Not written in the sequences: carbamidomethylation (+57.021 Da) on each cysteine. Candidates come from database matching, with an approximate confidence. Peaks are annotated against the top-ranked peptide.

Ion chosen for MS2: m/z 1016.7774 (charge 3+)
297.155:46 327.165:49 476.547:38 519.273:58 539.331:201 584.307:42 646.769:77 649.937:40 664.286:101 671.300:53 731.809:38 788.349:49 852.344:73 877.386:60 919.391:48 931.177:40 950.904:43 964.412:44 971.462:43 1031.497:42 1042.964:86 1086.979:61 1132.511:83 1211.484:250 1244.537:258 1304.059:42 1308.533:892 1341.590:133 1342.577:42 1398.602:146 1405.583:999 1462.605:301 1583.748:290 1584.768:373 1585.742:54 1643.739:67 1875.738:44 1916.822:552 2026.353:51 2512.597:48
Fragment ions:
  297.155 int APAG
  327.165 int PAGT
  664.286 y(5)
  731.809 y(13)++
  788.349 y(7)-CH4SO
  852.344 y(7)
  877.386 b(9)
  919.391 y(8)-CH4SO
  964.412 b(10)
  1042.964 y(20)++
  1132.511 b(12)
  1211.484 y(10)
  1244.537 y(24)-NH3++
  1308.533 y(11)
  1341.590 y(12)-CH4SO
  1398.602 y(13)-CH4SO
  1405.583 y(12)
  1462.605 y(13)
  1643.739 b(18)
  1916.822 y(18)
Ranking:
#1 GAINMGDAFSPAPAGTQGPPPMMGMNM[+15.9949]NNR	medium
#2 GAINMGDAFSPAPAGTQGPPPMMGM[+15.9949]NMNNR	very low
Too few site-determining ions to place the modification firmly.
Precursor neutral mass: 3047.310 Da

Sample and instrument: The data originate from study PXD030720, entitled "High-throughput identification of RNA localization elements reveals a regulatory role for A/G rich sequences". Sample origin: Mus musculus. Desthiobiotinylated in vitro transcribed RNA probes on streptavidin beads incubated with differentiated CAD or N2a cell lysate; eluates TCA-precipitated, microwave-assisted trypsin digestion; nanoAcquity UPLC with Q Exactive, HCD; MaxQuant label-free. The sample: material: RNA pull-down eluate from differentiated neuronal cell lysate; extract: desthiobiotinylated RNA affinity purification. Peptides were produced with trypsin as the protease. Tandem mass spectra were obtained on Q Exactive HF. Where isotope peaks gave a fragment's charge, it was converted to its singly charged m/z.